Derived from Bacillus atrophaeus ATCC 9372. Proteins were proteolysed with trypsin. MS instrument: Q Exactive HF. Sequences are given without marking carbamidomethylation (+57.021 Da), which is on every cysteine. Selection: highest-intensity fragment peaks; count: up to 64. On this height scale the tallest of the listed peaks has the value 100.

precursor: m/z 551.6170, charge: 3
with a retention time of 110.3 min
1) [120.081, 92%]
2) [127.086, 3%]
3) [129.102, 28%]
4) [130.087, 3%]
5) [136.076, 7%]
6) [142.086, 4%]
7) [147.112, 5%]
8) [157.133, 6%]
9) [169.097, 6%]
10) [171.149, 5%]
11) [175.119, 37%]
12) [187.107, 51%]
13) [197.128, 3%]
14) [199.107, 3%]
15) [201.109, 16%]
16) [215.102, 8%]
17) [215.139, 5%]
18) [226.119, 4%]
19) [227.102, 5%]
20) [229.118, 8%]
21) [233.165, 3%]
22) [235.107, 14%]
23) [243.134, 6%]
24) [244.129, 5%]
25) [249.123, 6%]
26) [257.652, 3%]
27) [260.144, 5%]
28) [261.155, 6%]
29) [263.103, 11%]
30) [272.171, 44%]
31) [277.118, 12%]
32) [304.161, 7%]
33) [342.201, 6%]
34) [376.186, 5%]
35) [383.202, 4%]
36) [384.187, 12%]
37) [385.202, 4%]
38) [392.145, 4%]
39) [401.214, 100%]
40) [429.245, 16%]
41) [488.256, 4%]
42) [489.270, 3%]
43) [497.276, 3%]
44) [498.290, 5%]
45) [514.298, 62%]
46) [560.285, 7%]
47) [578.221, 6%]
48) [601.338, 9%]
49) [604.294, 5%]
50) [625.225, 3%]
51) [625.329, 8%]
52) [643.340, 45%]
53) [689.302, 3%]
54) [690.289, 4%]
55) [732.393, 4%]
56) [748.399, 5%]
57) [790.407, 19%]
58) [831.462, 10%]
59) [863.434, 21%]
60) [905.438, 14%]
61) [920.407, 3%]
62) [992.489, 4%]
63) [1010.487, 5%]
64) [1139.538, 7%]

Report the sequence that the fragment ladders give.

Neutral precursor mass: 1651.829 Da, from m/z 551.6170 at charge 3+.

Start at 19.018 (water plus a proton) and follow the y series from the C-terminus:
y1 175.119: +156.101 = R
y2 304.161: +129.042 = E
y3 401.214: +97.053 = P
y4 514.298: +113.084 = L/I
y5 643.340: +129.042 = E
y6 790.407: +147.067 = F
y7 905.438: +115.031 = D
What is left from the last y ion to MH+: 747.40 = a gap, left open

b ions, from the N-terminus, starting at a proton (1.007):
b2 260.144: +259.137 = possibly K + M (order not shown)
b4 488.256: +228.112 = possibly D + L/I, or E + V, or M + P (order not shown)
b5 601.338: +113.082 = L/I
b6 748.399: +147.061 = F
b7 863.434: +115.035 = D
b8 1010.487: +147.053 = F
b9 1139.538: +129.051 = E

Result: (259.137 Da)(228.112 Da)LFDFELPER, incomplete where a mass is shown. Leu and Ile weigh the same, so both are written L.

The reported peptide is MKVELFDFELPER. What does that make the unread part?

- MK: calculated 259.135, observed 259.137
- VE: calculated 228.111, observed 228.112
Total: 1651.828 Da calculated, 1651.829 Da from the precursor.

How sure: 0.98
Annotation: y1+ 175.119; y2+ 304.161; y3+ 401.214; y3++ 201.109; y4+ 514.298; y4++ 257.652; y5+ 643.340; y6+ 790.407; y7+ 905.438; b2+ 260.144; b4+ 488.256; b5+ 601.338; b6+ 748.399; b7+ 863.434; b8+ 1010.487; b9+ 1139.538; y3-H2O+ 383.202; y3-NH3+ 384.187; y4-NH3+ 497.276; y5-H2O+ 625.329; b8-H2O+ 992.489; int(PE-CO) 199.107; int(EL-CO) 215.139; int(PE) 227.102; int(VE) 229.118; int(FD-CO) 235.107; int(EL) 243.134; int(FE-CO) 249.123; int(FD) 263.103; int(FE) 277.118; int(VEL) 342.201; int(LFD) 376.186; int(DFE) 392.145; int(VELF) 489.270; Imm-F 120.081